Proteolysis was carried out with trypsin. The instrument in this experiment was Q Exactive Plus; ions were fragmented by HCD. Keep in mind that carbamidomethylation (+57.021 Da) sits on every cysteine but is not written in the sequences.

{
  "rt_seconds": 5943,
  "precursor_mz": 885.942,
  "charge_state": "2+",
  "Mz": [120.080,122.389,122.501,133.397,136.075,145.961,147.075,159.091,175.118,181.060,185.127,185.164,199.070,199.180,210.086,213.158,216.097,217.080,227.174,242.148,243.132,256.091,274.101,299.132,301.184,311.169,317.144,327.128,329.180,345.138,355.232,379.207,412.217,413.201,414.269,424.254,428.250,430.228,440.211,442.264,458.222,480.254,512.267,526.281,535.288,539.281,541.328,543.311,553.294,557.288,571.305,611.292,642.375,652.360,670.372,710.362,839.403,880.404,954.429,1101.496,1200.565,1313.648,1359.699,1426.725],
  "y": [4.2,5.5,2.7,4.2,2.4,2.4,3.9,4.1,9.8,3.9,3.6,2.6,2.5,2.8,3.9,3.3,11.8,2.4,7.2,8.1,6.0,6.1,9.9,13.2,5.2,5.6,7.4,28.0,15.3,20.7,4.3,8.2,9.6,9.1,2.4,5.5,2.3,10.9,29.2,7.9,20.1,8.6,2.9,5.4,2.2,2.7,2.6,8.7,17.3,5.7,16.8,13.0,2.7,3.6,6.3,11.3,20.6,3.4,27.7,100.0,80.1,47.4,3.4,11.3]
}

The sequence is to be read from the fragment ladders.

The precursor is at m/z 885.942, its charge is 2+, and its neutral mass is 1769.869 Da.

Here is the y series, read from the C-terminus and starting from water plus a proton (19.018):
y1 175.118: +156.100 = R
y3 379.207: +204.089 = perhaps F + G (order unknown)
y4 480.254: +101.047 = T
y5 611.292: +131.038 = M
y6 710.362: +99.070 = V
y7 839.403: +129.041 = E
y8 954.429: +115.026 = D
y9 1101.496: +147.067 = F
y10 1200.565: +99.069 = V
y11 1313.648: +113.083 = L/I
y12 1426.725: +113.077 = L/I
MH+ - last y ion: 344.15 = a gap, not read here

Stepping through the b ions from the N-terminus, beginning from a proton (1.007):
b2 217.080: +216.073 = perhaps D + T, or E + S (order unknown)
b3 274.101: +57.021 = G
b4 345.138: +71.037 = A
b5 458.222: +113.084 = L/I
b6 571.305: +113.083 = L/I
b7 670.372: +99.067 = V

Reading, N- to C-terminus: <216.073>GALLVFDEVMT<204.089>R (unresolved stretches are given as masses). Leu and Ile weigh the same, so both are written L.

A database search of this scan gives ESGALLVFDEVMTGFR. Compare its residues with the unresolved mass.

ES accounts for the 216.073 gap (calc. 216.075).
GF accounts for the 204.089 gap (calc. 204.090).
The peptide's calculated mass is 1769.866 Da.

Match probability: 99%
Ions assigned: {"y1": 175.118, "y3": 379.207, "y4": 480.254, "y5": 611.292, "y6": 710.362, "y7": 839.403, "y8": 954.429, "y9": 1101.496, "y10": 1200.565, "y11": 1313.648, "y12": 1426.725, "b2": 217.080, "b3": 274.101, "b4": 345.138, "b5": 458.222, "b6": 571.305, "b7": 670.372, "b2-H2O": 199.070, "b3-H2O": 256.091, "b4-H2O": 327.128, "b5-H2O": 440.211, "b6-H2O": 553.294, "b7-H2O": 652.360, "a4": 317.144, "a5": 430.228, "a6": 543.311, "a7": 642.375, "internal AL": 185.127, "internal LV-CO": 185.164, "internal LL-CO": 199.180, "internal LV": 213.158, "internal SGA": 216.097, "internal LL": 227.174, "internal GAL": 242.148, "internal SGAL": 329.180, "internal GALL": 355.232, "imm(F)": 120.080}